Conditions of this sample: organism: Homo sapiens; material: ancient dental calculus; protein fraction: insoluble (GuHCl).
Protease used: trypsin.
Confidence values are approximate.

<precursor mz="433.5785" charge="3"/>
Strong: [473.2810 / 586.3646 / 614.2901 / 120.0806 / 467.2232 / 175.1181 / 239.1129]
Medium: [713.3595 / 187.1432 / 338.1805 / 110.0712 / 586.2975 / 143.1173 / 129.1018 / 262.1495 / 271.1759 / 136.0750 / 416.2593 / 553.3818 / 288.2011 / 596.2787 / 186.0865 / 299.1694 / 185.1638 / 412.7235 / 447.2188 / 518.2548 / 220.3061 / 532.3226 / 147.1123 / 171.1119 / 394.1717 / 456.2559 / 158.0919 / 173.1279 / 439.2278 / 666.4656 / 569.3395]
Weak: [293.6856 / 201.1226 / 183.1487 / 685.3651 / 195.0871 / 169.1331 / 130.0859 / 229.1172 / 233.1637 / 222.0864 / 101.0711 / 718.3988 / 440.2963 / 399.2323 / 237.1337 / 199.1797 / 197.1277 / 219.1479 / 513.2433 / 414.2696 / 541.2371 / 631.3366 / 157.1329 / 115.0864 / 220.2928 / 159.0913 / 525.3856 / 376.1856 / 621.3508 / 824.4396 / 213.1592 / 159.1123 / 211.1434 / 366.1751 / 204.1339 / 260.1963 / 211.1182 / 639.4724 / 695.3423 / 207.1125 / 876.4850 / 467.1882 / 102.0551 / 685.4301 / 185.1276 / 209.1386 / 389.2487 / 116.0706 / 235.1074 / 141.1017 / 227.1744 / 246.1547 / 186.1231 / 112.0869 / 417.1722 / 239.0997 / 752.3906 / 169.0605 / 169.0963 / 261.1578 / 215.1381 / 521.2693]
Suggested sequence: THVEFVLGQIR
Reliability: firm
Modified residues: none | Molecular formula: C59H95N17O16 | Theoretical neutral mass: 1297.7143 Da | Observed mass: 1297.714 Da | Cleavage: one end was not made by the enzyme | Order not shown by the fragments: T1-H2
Peak annotations:
y4	473.2810
y5	586.3646
b5	614.2901
Imm-F	120.0806
b4	467.2232
y1	175.1181
b2	239.1129
b6	713.3595
b3	338.1805
Imm-H	110.0712
a5	586.2975
internal LG-28	143.1173
y2-17	271.1759
y3	416.2593
y2	288.2011
b5-18	596.2787
internal GQ	186.0865
internal LGQ	299.1694
internal VL-28	185.1638
internal LG	171.1119
y4-17	456.2559
y1-17	158.0919
a4	439.2278
y5-17	569.3395
y5^2	293.6856
internal VE-28	201.1226
a6	685.3651
internal VE	229.1172
Imm-Q	101.0711
y3-17	399.2323
internal HV	237.1337
internal HVEF	513.2433
internal VEF	376.1856
internal VL	213.1592
internal HVE	366.1751
a2	211.1182
b6-18	695.3423
Imm-E	102.0551
y6	685.4301
internal HV-28	209.1386
Imm-R-17	112.0869